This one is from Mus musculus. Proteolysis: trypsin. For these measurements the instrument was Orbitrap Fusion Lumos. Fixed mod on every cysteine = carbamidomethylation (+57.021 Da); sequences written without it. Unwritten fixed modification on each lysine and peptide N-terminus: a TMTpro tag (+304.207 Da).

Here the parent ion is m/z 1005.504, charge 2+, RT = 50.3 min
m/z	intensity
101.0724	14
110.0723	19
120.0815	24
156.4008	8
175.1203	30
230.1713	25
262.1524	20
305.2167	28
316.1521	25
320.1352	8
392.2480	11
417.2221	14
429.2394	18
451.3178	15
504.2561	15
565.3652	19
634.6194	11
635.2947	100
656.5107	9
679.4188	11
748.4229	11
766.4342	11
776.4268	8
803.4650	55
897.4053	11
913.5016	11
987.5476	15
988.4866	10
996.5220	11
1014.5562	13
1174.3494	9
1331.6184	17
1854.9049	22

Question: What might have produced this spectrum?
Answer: SSSLSFTVFDMSGQGR, probability 0.99

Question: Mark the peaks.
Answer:
635.29: y6
175.12: y1
305.22: intact tag
120.08: immonium F
1331.62: y12
504.26: y5
417.22: y4
101.07: immonium Q
1014.56: b7
766.43: b5
392.25: b1
897.41: y8
748.42: b5-H2O
996.52: b7-H2O
913.50: b6

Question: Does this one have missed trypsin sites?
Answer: No, none.

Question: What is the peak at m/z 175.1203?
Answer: Peak m/z 175.1203 -> y1: the last residue (R), charge 1+.

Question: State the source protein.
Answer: ADP-ribosylation factor-like protein 6 (Arl6, O88848), residues 60 to 75.

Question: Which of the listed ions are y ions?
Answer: y1, y4, y5, y6, y8 and y12.